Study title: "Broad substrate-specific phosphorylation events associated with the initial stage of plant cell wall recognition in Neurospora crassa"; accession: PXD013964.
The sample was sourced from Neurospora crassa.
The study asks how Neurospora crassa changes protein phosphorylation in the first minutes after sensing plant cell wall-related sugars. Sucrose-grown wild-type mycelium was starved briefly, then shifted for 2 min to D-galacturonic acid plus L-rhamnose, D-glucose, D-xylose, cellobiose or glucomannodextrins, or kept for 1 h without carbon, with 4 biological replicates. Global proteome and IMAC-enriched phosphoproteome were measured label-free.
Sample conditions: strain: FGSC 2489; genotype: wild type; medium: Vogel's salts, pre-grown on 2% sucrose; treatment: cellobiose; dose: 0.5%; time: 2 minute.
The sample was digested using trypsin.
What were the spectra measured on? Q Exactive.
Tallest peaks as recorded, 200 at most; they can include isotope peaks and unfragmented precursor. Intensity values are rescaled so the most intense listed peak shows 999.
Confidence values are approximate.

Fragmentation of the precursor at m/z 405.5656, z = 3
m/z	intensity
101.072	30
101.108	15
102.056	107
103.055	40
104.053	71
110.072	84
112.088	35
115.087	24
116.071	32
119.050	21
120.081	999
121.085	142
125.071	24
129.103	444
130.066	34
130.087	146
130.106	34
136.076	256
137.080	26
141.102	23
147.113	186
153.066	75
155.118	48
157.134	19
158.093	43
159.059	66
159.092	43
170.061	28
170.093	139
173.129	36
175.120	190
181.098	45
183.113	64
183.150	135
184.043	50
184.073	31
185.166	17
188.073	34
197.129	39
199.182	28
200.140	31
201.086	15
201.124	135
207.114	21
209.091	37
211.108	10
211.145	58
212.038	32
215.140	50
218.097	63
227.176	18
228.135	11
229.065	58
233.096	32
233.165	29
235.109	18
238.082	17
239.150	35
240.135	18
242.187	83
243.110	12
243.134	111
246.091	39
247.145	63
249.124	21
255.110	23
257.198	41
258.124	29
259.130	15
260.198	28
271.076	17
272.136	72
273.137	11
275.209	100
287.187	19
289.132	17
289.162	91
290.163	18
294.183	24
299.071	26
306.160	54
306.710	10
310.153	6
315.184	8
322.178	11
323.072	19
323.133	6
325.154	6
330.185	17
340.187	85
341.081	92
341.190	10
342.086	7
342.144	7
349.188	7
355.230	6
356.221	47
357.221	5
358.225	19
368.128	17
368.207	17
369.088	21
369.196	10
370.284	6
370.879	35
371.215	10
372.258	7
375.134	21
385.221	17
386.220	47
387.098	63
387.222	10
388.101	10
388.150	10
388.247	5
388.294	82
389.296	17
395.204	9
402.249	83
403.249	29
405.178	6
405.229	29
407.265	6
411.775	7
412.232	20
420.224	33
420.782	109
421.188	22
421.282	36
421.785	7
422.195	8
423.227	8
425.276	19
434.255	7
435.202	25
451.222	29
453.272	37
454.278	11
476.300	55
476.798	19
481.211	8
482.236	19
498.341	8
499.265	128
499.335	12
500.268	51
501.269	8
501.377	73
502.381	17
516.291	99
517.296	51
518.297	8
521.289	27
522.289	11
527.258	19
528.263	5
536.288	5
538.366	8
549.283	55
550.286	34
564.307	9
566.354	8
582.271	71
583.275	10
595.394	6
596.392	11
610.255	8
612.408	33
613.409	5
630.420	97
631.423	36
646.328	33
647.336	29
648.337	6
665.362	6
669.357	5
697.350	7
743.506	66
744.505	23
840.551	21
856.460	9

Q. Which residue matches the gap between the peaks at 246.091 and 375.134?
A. The gap is 129.043, which matches glutamate (E), residue mass 129.043.

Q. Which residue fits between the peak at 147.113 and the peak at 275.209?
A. That is a gap of 128.096, so it matches lysine (K) (residue mass 128.095).

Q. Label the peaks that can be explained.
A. 147.113: y1, 275.209: y2, 388.294: y3, 501.377: y4, 630.420: y5, 743.506: y6, 372.258: y6^2, 840.551: y7, 420.782: y7^2, 246.091: b2, 375.134: b3, 129.103: y1-H2O, 130.087: y1-NH3, 257.198: y2-H2O, 370.284: y3-H2O, 612.408: y5-H2O, 306.710: y5-H2O^2, 411.775: y7-H2O^2, 476.300: y8-H2O^2, 229.065: b2-NH3, 218.097: a2, 101.108: imm(K), 102.056: imm(E), 104.053: imm(M), 130.106: y1-H2O 13C, 389.296: y3 13C, 421.282: y7^2 13C, 421.785: y7^2 13C2, 476.798: y8-H2O^2 13C, 502.381: y4 13C, 613.409: y5-H2O 13C, 631.423: y5 13C, 744.505: y6 13C

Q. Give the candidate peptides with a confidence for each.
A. NMEPLEILKK
Assignment confidence: firm, 99%

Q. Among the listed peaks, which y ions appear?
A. y1, y2, y3, y4, y5, y6 and y7.